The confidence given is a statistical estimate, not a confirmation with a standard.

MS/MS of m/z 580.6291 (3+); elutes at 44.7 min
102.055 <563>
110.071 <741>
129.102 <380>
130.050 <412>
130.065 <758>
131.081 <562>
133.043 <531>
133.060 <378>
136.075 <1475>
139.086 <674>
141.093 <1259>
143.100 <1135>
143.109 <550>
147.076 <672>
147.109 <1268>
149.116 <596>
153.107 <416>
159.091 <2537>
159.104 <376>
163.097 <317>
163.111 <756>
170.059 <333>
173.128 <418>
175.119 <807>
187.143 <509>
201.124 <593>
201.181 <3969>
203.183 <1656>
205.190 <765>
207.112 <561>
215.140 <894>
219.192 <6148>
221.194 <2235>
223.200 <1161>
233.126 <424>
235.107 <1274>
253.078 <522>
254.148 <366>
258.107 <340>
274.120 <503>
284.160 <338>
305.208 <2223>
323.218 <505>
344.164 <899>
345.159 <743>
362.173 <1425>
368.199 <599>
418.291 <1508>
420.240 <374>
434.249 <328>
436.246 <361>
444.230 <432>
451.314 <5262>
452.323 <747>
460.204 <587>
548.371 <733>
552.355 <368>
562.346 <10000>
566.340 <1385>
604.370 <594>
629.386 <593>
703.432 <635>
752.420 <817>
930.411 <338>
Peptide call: not identified
Precursor neutral mass: 1738.865 Da

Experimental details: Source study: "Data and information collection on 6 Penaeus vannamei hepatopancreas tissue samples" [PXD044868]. The sample analysed here came from Penaeus vannamei. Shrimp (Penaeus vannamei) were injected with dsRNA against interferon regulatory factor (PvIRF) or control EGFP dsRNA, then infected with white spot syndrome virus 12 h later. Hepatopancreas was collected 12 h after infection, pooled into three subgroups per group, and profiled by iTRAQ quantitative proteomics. Recorded for this sample: material: hepatopancreas; treatment: white spot syndrome virus infection; time: 12 h post infection. The protease here was trypsin. Note that the instrument was Q Exactive HF.